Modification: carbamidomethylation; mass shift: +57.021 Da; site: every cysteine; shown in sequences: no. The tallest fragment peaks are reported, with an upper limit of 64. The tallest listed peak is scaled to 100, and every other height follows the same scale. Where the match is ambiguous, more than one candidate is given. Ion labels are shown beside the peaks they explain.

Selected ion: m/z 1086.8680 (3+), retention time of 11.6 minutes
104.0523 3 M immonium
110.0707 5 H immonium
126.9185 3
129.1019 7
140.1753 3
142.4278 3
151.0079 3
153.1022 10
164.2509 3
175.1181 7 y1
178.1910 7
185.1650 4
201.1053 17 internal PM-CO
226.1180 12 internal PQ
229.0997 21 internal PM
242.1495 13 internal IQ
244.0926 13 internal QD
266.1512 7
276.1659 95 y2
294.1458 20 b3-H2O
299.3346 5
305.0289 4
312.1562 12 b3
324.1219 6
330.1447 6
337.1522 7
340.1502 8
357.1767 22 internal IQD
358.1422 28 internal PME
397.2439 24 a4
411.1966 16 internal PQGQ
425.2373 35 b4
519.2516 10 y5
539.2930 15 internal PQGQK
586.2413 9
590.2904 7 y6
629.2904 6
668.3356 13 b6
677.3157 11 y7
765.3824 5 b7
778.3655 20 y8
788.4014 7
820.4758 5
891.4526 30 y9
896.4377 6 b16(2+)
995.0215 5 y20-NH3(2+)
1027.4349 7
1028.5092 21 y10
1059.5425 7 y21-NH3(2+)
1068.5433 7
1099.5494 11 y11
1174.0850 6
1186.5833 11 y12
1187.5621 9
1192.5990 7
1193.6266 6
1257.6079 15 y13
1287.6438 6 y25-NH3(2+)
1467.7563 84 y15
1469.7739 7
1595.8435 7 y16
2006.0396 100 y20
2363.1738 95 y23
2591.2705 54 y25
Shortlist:
#1 (pyro)-QTVIQDPMPMEPQGQKPLASAHLTSAAGDTR - secure
PTMs: cyclisation to pyroglutamate on the N-terminus
Theoretical neutral mass: 3257.5809 Da
Precursor error: +0.4 ppm
Observed mass: 3257.582 Da
Order not shown by the fragments: Q1-V3, Q5-D6, P9-E11, P12-Q15, P17-L18, A27-D29

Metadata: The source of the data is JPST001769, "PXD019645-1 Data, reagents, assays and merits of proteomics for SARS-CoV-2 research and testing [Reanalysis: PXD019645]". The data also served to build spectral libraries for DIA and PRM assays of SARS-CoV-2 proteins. Protein digestion was performed with trypsin. Acquisition was done on Orbitrap Fusion Lumos.